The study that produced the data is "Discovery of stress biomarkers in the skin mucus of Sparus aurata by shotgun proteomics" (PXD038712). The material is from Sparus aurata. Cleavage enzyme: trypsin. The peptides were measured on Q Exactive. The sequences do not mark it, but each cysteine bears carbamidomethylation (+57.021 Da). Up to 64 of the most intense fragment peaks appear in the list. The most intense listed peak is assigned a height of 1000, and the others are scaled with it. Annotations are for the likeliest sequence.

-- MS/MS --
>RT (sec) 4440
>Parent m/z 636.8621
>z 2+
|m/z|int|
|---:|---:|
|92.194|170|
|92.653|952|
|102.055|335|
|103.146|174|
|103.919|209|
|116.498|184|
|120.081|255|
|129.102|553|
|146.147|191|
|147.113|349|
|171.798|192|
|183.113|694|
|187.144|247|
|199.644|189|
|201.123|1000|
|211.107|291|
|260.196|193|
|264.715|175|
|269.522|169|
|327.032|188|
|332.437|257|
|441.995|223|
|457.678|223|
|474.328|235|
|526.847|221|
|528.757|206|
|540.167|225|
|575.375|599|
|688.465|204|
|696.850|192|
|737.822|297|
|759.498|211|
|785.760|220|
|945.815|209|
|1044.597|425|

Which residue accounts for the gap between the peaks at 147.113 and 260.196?
Peak-to-peak difference 113.083; matches leucine or isoleucine (L/I), residue mass 113.084.

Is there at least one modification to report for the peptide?
The answer is no.

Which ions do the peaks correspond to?
147.113 -> y1 | 260.196 -> y2 | 474.328 -> y4 | 575.375 -> y5 | 688.465 -> y6 | 759.498 -> y7 | 1044.597 -> y10 | 129.102 -> y1-H2O | 211.107 -> b2-H2O | 102.055 -> a1 | 201.123 -> a2

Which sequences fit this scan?
EVNGNALTLTLK
Conf.: high, 99%

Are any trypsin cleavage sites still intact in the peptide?
None.

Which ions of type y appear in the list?
y1, y2, y4, y5, y6, y7 and y10.